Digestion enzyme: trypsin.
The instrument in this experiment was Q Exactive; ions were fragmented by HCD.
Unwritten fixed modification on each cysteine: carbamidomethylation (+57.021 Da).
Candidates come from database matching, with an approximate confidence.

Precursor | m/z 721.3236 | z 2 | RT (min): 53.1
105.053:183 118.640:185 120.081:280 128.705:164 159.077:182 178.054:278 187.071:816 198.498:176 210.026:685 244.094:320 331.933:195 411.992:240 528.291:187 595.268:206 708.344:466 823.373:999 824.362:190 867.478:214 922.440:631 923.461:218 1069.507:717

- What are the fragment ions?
  595.268 is y4, 708.344 is y5, 823.373 is y6, 922.440 is y7, 1069.507 is y8, 187.071 is b2, 244.094 is b3, 159.077 is a2, 120.081 is imm F

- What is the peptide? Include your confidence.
  DAGEFVDLYCPR (secure)

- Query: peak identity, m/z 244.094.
  Ion b3 is the peak at m/z 244.094: the first 3 residues (DAG), charge 1+.